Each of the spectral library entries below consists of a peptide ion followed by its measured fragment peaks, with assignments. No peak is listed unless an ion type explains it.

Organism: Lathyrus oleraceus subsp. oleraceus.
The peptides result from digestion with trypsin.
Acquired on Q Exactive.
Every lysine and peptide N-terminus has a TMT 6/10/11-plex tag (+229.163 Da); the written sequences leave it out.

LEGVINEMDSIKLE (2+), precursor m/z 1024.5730
230.1701	999	tag ion
315.2598	150	a1
343.2538	208	b1
444.3016	68	a2
472.2962	170	b2
529.3180	302	b3
600.3927	301	y3-H2O
618.4035	145	y3
628.3872	398	b4
731.4825	45	y4
741.4727	90	b5
818.5203	134	y5
855.5116	88	b6
894.5084	59	b12²⁺
933.5424	48	y6
1230.6292	117	b9
Probability: 0.99

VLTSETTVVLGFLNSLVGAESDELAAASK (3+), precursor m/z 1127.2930
120.0806	120	imm. F
177.1023	19	internal-GF-CO
185.1649	26	internal-VL-CO
202.0822	72	internal-NS
205.0970	17	internal-GF
213.1599	28	internal-VL
228.1343	35	internal-LN
230.1701	197	tag ion
245.0767	18	internal-DE
270.1816	31	internal-VLG
297.1554	55	internal-LNS-H2O
301.2431	32	a1
314.0981	19	internal-ESD-H2O
315.1660	55	internal-LNS
318.1803	54	internal-LGF
329.2384	74	b1
332.1089	34	internal-ESD
376.2755	185	y1
442.3227	89	b2
463.3078	328	y2
534.3450	281	y3
543.3704	83	b3
605.3820	258	y4
630.4025	80	b4
676.4188	247	y5
731.4509	39	a5
741.4340	47	b5-H2O
759.4443	204	b5
789.5016	88	y6
842.4811	100	b6-H2O
860.4934	146	b6
900.5276	17	y7-H2O
918.5452	92	y7
943.5300	795	b7-H2O
961.5402	497	b7
1032.6158	33	a8
1033.5773	56	y8
1042.5985	999	b8-H2O
1060.6097	547	b8
1120.6044	85	y9
1131.6771	18	a9
1141.6678	23	b9-H2O
1159.6788	731	b9
1231.6331	20	y10-H2O
1249.6522	61	y10
1272.7605	227	b10
1320.6870	51	y11
1329.7841	174	b11
1377.7070	178	y12
1476.7852	61	y13
1791.0128	57	b15
Probability: 0.99

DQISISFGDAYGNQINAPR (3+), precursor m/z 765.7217
120.0810	745	imm. F
136.0757	613	imm. Y
158.0925	82	y1-NH3
173.1286	81	internal-IS-CO
175.1190	278	y1
183.1130	66	internal-IS-H2O
201.1235	61	internal-IS
207.1129	379	internal-SF-CO
230.1701	636	tag ion
235.1079	192	internal-SF
243.1088	59	internal-NQ
255.1450	368	y2-NH3
272.1717	327	y2
292.1290	74	internal-SFG
300.1301	111	internal-GNQ
320.1239	143	internal-FGD
343.2087	200	y3
345.1970	391	b1
407.1566	93	internal-SFGD
445.2614	151	a2
457.2520	267	y4
473.2561	810	b2
558.3450	261	a3
570.3369	190	y5
586.3395	613	b3
645.3754	100	a4
655.3622	507	b4-H2O
673.3713	999	b4
698.3959	95	y6
758.4616	127	a5
768.4439	177	b5-H2O
786.4567	379	b5
812.4360	183	y7
852.4319	111	y8-NH3
855.4793	469	b6-H2O
869.4585	741	y8
873.4910	346	b6
1032.5208	330	y9
1192.6085	228	b9
1275.6056	84	y12
Probability: 0.99

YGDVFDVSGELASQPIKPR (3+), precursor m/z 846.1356
120.0810	221	imm. F
136.0756	33	imm. Y
145.0608	31	internal-SG
175.1189	61	y1
187.0712	40	internal-GE
187.1077	57	internal-VS
230.1701	510	tag ion
255.1452	32	y2-NH3
263.1025	121	internal-FD
272.1717	138	y2
274.1031	82	internal-SGE
362.1704	40	internal-DVF
365.2382	72	a1
393.2330	93	b1
450.2549	48	b2
455.3175	35	internal-KP
565.2815	677	b3
568.4017	156	internal-PIK
612.4028	49	y3-NH3
629.4293	53	y3
636.3539	36	a4
664.3500	461	b4
742.5140	33	y4
783.4218	44	a5
811.4184	215	b5
822.5400	106	y5-NH3
839.5657	638	y5
926.4451	999	b6
950.6004	57	y6-NH3
967.6240	93	y6
1025.5132	174	b7
1037.6329	37	y7-NH3
1054.6559	301	y7
1094.5345	45	b8-H2O
1108.6736	28	y8-NH3
1112.5455	87	b8
1125.6941	274	y8
1151.5557	61	b9-H2O
1169.5673	97	b9
1238.7784	135	y9
1298.6121	185	b10
1424.8451	78	y11
1511.8735	149	y12
1610.9427	40	y13
2536.3716	86	p
Probability: 0.99